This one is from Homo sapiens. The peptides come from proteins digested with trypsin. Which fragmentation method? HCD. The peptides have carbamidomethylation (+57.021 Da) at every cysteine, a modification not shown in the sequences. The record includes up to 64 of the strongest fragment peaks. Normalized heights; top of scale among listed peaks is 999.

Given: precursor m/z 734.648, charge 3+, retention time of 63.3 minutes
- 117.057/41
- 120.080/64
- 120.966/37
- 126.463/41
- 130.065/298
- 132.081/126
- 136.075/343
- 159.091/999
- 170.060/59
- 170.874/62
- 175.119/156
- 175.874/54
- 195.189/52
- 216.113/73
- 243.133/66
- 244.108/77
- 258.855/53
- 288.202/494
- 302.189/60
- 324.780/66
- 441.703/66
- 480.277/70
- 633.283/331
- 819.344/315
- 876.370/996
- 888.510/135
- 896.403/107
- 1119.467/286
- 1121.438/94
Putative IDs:
1. VNGFSNNYWGWGGEDDDLR via the M+1 peak, probability 0.85
Chemical formula: C97H129N27O33
Monoisotopic mass: 2199.9246 Da
Backbone bonds with an ion: 6 of 18
Taxon: Homo sapiens
Neutral mass: 2200.922 Da (M+1 peak)
Fragment matches: 120.080 F immonium, 136.075 Y immonium, 159.091 W immonium, 175.119 y1, 216.113 internal-WG-CO, 244.108 internal-WG, 288.202 y2, 633.283 y5, 819.344 y7, 876.370 y8, 1119.467 y10